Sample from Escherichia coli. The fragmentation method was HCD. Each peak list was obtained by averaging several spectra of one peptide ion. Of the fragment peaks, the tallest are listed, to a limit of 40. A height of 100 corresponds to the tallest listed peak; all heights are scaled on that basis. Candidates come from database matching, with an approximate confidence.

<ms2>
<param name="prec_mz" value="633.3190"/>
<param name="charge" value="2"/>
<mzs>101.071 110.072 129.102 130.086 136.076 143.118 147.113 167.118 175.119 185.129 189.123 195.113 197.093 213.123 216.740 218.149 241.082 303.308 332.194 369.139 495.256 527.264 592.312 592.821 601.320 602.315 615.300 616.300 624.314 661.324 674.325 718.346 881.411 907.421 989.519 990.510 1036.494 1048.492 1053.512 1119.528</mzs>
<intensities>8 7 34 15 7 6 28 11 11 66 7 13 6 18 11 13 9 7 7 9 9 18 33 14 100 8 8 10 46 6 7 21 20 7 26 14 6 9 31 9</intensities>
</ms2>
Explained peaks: y1-H2O = 129.10; y1-NH3 = 130.09; imm. Y = 136.08; y1 = 147.11; a2 = 185.13; b2-H2O = 195.11; b2 = 213.12; y2 = 218.15; y3 = 332.19; y4 = 495.26; y9^2+ = 527.26; y5 = 592.31; parent-CH4SO^2+ = 601.32; parent-H2O^2+ = 624.31; b6 = 674.33; y9-CH4SO = 989.52; y9-CH4SO 13C = 990.51; y9-NH3 = 1036.49; b9 = 1048.49; y9 = 1053.51; b10 = 1119.53
Candidate sequences:
* (+42.01)-AVSM(+15.99)ARPYNAK (99%)
Chemical formula: C54H88N16O17S | Monoisotopic mass: 1264.6234 Da | Intensity explained: 73% | Cleavages seen: 6 of 10 | Order taken from the database: A1-V2, S3-R6